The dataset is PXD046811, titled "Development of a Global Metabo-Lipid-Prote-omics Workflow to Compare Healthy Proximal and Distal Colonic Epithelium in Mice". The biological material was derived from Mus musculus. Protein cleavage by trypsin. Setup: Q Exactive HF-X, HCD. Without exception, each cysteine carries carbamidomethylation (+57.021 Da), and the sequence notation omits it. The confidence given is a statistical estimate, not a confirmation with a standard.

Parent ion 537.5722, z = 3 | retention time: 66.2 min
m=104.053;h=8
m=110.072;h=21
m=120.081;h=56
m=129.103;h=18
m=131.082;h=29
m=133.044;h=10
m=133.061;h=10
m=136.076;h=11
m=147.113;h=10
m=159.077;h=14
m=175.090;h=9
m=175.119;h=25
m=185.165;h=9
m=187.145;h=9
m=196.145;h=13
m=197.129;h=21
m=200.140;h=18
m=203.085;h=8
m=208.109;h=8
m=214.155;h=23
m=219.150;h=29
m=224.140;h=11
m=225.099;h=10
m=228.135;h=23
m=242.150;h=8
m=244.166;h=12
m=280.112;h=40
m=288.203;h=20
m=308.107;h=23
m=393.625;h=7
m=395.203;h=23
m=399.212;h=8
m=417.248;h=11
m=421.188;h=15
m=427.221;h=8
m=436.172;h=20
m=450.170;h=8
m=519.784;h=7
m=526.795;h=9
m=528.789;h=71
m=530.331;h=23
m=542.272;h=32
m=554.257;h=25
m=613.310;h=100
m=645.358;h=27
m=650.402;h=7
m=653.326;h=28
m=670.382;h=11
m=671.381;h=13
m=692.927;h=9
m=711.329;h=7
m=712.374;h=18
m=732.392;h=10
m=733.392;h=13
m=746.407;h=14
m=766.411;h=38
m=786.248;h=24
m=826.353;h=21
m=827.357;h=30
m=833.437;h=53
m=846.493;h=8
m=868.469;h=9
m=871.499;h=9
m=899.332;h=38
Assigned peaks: y1 (175.119); y3 (395.203); y4 (542.272); y5 (613.310); y6 (712.374); b7 (786.248); b7^2 (393.625); b8 (899.332); b8^2 (450.170); immonium H (110.072); immonium F (120.081); immonium C(cam) (133.044); immonium Y (136.076)
First choice: DCGDHSNLVAFYGR
Estimated confidence: 90%
Molecular formula: C68H99N21O23S; Theoretical neutral mass: 1609.6943 Da; Precursor error: +0.3 ppm; Share of listed intensity explained: 30%; Bonds covered: 6 of 13; Precursor neutral mass: 1609.695 Da; Order taken from the database: D1-N7, Y12-G13
Probable co-eluting peptide: QLSTDLELR (2+), giving b2 (242.150); y2 (288.203); y3 (417.248); y4 (530.331); y5 (645.358); y6 (746.407); y7 (833.437)